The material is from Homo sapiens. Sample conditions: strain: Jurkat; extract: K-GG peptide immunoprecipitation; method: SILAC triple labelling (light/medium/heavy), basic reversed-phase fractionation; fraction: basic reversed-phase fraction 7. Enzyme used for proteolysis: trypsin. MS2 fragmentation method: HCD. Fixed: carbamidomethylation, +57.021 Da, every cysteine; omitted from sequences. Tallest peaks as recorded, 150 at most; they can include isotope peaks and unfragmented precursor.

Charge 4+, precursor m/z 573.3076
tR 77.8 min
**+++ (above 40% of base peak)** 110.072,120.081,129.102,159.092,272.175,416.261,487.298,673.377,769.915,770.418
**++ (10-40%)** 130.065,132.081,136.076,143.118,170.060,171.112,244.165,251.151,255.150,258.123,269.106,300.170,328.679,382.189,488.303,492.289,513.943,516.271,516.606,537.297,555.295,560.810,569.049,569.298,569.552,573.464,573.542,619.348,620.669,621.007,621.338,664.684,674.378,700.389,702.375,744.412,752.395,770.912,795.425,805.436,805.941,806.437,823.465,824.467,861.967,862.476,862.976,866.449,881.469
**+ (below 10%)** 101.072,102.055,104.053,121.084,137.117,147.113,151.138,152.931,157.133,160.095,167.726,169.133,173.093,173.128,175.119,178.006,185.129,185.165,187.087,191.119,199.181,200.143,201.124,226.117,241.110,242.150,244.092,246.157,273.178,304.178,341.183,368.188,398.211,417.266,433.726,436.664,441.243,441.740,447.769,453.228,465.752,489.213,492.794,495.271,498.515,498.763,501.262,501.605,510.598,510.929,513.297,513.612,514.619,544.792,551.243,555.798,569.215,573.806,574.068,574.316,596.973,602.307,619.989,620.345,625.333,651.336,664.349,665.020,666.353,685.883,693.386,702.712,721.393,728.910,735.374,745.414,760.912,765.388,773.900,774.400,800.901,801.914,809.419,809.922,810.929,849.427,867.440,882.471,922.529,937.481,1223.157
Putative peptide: WLMHLAPGFKLDHAWAGIAR - near certain, 99%
Mods: none; Molecular formula: C109H160N30O23S; Source protein: UPF0696 protein C11orf68 (C11orf68, Q9H3H3); Position in protein: 170-189; Stretches of unproven order: W1-L2, G8-F9, G17-I18
What each peak is: y5 = 487.298; imm(W) = 159.092; a2 = 272.175; y4 = 416.261; imm(F) = 120.081; y6 = 673.377; y14^2 13C = 770.418; y14^2 = 769.915; imm(H) = 110.072; int(LMH) = 382.189; int(MH) = 269.106; y15^2 13C = 805.941; y16^2 13C = 862.476; y15^2 = 805.436; precursor-17^4 13C = 569.298; y17^3 13C2 = 621.338; b2 = 300.170; y6 13C = 674.378; b6 = 752.395; precursor-17^4 = 569.049; precursor-17^4 13C2 = 569.552; y16^2 = 861.967; y17^3 = 620.669; y5 13C = 488.303; y8 = 881.469; int(GI-28) = 143.118; y10^2 = 555.295; y7 = 744.412; int(HL) = 251.151; y17^3 13C = 621.007; b13^3 = 516.271; y6-17^2 = 328.679; y15^2 13C2 = 806.437; b13^3 13C = 516.606; y11^2 = 619.348; int(AW) = 258.123; y16^2 13C2 = 862.976; y15^3 = 537.297; int(GI) = 171.112; y1 = 175.119; b13-17^2 = 765.388; imm(M) = 104.053; y7 13C = 745.414; y13^2 = 721.393; b13^2 13C = 774.400; y8 13C = 882.471; b14^2 13C = 809.922; y18^4 = 498.515; int(MHLA) = 453.228; y10^2 13C = 555.798; y14^3 = 513.612; y14-18^2 = 760.912; y18^3 = 664.349; b14-17^2 = 800.901; y9^2 = 498.763; b13^2 = 773.900; b14^2 = 809.419; y2 = 246.157; y8^2 = 441.243; imm(W) 13C = 160.095; y4 13C = 417.266; a2 13C = 273.178; b7 = 849.427; int(AGI) = 242.150; b5^2 = 341.183; y17^4 = 465.752; int(LMHL) = 495.271; imm(F) 13C = 121.084; int(MH-28) = 241.110; int(APG) = 226.117; y8^2 13C = 441.740; int(LA) = 185.129; int(LA-28) = 157.133